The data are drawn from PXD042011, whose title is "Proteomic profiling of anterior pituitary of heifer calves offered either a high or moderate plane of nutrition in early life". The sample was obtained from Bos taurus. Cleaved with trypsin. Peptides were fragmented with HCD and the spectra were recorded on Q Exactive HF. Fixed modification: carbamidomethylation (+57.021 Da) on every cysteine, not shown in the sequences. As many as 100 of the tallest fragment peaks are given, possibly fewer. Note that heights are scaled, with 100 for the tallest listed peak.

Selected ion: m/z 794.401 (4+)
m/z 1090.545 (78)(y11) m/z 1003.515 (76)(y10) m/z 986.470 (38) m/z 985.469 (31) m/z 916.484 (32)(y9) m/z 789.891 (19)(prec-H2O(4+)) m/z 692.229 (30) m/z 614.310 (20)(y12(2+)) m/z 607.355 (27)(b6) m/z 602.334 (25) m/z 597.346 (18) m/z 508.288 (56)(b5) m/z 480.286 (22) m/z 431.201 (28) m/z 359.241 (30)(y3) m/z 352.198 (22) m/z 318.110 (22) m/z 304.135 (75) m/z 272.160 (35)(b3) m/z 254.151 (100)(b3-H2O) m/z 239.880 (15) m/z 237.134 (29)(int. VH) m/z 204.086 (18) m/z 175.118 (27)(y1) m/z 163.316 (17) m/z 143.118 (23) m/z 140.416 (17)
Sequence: ASLVHVGSRPHTEFPFGQHSSGSAVQDAIR
Certainty: fairly high
Mods: none
Molecular formula: C138H212N44O43
Theoretical neutral mass: 3173.5755 Da
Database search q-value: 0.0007
Source protein: von Willebrand factor A domain-containing protein 1 (VWA1, A6QLN9)
Residues: 71-100
Protein's organism: Bos taurus
Measured neutral mass: 3173.575 Da
Order not fixed by the main ion series: A1-L3, V4-H5, G7-Q18, G22-D27, A28-I29